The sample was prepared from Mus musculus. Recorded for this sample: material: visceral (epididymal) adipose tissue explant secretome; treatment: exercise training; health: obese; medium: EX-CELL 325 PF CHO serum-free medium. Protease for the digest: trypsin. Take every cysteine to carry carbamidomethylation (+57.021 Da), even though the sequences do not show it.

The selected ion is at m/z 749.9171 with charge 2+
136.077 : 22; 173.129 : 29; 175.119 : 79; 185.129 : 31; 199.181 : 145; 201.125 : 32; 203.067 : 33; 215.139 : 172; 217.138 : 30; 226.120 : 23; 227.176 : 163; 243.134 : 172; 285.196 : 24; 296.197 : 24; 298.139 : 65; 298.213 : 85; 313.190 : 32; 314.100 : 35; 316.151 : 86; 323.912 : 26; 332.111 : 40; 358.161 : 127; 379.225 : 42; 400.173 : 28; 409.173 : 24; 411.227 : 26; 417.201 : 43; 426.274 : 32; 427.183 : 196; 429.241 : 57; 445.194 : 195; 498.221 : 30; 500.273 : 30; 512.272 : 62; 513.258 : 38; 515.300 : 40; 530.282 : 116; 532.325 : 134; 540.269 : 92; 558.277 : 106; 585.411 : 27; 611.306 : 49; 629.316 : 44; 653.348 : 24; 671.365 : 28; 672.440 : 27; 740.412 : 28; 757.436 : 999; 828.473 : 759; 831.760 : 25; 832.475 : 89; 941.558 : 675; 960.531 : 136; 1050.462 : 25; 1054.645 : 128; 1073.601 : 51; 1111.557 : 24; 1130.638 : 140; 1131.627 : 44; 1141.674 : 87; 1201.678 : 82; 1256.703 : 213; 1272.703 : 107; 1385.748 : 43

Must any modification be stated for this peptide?
None to report.

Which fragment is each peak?
  175.119 y1 +R
  532.325 y4 +PFL
  757.436 y6 +PQ
  379.225 y6 2+
  828.473 y7 +A
  941.558 y8 +L
  1054.645 y9 +L
  1141.674 y10 +S
  1256.703 y11 +D
  1385.748 y12 +E
  243.134 b2 +LE
  358.161 b3 +D
  445.194 b4 +S
  558.277 b5 +L
  671.365 b6 +L
  515.300 y4-NH3
  740.412 y6-NH3
  427.183 b4-H2O
  540.269 b5-H2O
  653.348 b6-H2O
  215.139 a2
  417.201 a4
  530.282 a5
  173.129 int SL-CO
  185.129 int LA
  199.181 int LL-CO
  201.125 int SL
  203.067 int DS
  226.120 int PQ
  227.176 int LL
  298.139 int DSL-H2O
  298.213 int LLA
  314.100 int EDS-H2O
  316.151 int DSL
  332.111 int EDS

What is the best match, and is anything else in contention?
LEDSLLAPQPFLR
Certainty: 0.99